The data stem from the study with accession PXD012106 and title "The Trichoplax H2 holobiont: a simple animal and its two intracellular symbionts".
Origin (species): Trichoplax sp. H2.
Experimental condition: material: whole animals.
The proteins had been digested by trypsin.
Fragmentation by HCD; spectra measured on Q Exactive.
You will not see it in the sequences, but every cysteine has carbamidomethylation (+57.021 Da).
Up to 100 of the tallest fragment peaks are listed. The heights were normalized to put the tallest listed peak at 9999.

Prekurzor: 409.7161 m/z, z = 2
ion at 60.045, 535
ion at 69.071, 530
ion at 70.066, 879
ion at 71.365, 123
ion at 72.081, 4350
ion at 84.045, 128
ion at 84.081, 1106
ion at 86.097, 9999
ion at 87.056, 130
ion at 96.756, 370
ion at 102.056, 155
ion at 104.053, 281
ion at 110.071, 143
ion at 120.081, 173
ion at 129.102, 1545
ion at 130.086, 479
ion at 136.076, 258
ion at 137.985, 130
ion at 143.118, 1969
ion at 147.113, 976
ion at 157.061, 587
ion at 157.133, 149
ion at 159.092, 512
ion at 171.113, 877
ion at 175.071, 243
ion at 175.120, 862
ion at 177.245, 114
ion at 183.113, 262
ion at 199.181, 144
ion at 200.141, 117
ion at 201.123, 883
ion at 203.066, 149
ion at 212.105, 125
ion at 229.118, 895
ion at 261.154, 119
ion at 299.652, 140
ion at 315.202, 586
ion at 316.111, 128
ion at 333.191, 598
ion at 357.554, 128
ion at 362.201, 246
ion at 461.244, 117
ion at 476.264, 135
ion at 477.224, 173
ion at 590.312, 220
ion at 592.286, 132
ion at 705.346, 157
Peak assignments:
84.081: immonium K-NH3
86.097: immonium L/I
87.056: immonium N
129.102: y(1)-H2O
130.086: y(1)-NH3
147.113: y(1)
201.123: a(2)
229.118: b(2)
261.154: y(2)
362.201: y(3)
477.224: y(4)
590.312: y(5)
705.346: y(6)
Best hit: IDLDTNK
Assignment confidence: 0.99
PTMs: none | Theoretical neutral mass: 817.4181 Da | Precursor mass error: -0.6 ppm | Intensity explained: 51% | Bond coverage: 6 of 6 | Order not fixed by the main ion series: none